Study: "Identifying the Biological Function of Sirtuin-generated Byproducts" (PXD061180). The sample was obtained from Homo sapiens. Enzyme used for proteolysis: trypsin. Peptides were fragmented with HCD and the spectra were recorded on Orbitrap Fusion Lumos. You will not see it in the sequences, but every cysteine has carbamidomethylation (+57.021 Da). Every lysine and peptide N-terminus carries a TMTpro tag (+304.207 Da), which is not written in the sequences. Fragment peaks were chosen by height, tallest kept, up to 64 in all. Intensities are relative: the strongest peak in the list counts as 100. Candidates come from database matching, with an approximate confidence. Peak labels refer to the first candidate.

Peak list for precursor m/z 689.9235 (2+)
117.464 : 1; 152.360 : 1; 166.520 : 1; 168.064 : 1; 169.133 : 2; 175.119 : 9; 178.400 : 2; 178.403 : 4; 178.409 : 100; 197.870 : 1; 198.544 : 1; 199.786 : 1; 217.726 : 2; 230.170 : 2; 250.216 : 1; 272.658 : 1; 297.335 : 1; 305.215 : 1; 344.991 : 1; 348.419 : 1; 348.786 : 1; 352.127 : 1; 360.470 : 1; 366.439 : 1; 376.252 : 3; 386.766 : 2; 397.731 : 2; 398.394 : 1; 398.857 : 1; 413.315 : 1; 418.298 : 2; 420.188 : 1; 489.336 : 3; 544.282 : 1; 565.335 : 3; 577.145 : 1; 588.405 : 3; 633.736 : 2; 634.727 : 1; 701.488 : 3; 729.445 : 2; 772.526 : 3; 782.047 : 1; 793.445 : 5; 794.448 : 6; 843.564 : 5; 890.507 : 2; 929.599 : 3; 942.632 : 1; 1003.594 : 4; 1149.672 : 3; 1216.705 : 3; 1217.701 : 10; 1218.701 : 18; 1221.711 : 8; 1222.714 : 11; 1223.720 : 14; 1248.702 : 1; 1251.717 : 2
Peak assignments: y1 = 175.119, whole tag = 305.215, b1 = 376.252, y3-NH3 = 420.188, b2 = 489.336, b3 = 588.405, b4 = 701.488, b5 = 772.526, b6 = 843.564, y8 = 890.507, b7 = 942.632, y9 = 1003.594
Suggested sequence: ALVIAAVFDR
Match confidence: fairly confident, 90%
Not ruled out: none close
PTMs: only the fixed ones; Chemical formula: C58[13C]7H108N14[15N]2O16; Monoisotopic mass: 1377.8305 Da; Precursor error: +1.4 ppm; Share of listed intensity explained: 14%; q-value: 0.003; From protein: Tubulin-specific chaperone D (TBCD, Q9BTW9); Protein positions: 493-502; Termini: one end was not made by the enzyme